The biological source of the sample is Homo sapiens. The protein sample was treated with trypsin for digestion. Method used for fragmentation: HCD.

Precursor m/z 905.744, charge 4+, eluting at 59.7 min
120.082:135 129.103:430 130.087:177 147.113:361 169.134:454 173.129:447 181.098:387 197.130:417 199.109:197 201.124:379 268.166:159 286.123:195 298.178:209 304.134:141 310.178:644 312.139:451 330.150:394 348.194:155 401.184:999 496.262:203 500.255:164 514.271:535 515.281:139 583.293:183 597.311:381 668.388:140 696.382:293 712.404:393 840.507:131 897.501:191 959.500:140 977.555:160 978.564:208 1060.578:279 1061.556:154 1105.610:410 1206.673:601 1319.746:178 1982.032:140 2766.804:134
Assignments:
147.113,y1
310.178,y2
712.404,y6
840.507,y7
977.555,y8
1105.610,y10
1206.673,y11
1319.746,y12
197.130,b2
298.178,b3
500.255,b5
129.103,y1-H2O
130.087,y1-NH3
348.194,y6-NH3(2+)
696.382,b7-H2O
169.134,a2
173.129,int TV-CO
181.098,int PT-H2O
199.109,int PT
201.124,int TV
286.123,int TMA-H2O
304.134,int TMA
312.139,int PTM-H2O
330.150,int PTM
401.184,int PTMA
514.271,int PTMAL
120.082,immonium F
Sequence: VPTMALTVGVGTVM[Oxidation]DAREVMILITGAHKAFALYK (45%); alternatively VPTMALTVGVGTVMDAREVM[Oxidation]ILITGAHKAFALYK (45%)
The fragments leave the site open.
Observed mass: 3618.947 Da